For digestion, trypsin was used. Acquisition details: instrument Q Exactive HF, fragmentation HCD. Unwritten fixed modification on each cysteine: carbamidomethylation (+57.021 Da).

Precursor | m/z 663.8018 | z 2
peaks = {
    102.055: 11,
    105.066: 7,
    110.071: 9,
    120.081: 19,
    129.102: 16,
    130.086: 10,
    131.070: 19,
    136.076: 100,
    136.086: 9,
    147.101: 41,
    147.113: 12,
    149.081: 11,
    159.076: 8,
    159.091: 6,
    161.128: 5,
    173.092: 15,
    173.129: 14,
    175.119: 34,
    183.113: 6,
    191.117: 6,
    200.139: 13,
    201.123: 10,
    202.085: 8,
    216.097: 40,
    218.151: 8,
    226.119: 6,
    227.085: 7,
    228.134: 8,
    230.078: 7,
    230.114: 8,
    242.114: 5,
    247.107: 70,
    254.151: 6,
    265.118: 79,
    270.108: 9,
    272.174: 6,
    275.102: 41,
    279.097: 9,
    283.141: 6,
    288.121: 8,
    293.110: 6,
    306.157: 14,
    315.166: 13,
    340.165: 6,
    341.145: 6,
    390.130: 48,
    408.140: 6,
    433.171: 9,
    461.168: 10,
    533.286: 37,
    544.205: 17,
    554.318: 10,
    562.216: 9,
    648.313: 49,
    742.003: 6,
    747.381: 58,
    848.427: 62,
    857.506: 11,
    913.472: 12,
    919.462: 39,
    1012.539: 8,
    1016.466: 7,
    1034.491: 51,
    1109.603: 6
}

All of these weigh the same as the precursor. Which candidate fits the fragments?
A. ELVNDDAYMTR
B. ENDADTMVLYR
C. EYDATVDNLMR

C (EYDATVDNLMR). The b and y ion matches total 1 for A, 1 for B and 10 for C.

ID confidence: 0.99
Fragment ions: a(1) at 102.06, Imm-Y at 136.08, int AT at 173.09, int TV-CO at 173.13, y(1) at 175.12, int TV-H2O at 183.11, int NL-CO at 200.14, int TV at 201.12, int NL at 228.13, int DN at 230.08, a(2) at 265.12, int DAT-H2O at 270.11, b(2)-H2O at 275.10, int YD at 279.10, int DAT at 288.12, b(2) at 293.11, y(2) at 306.16, b(3)-H2O at 390.13, b(3) at 408.14, b(4)-H2O at 461.17, y(4) at 533.29, b(5)-H2O at 562.22, y(5) at 648.31, y(6) at 747.38, y(7) at 848.43, y(8) at 919.46, y(9) at 1034.49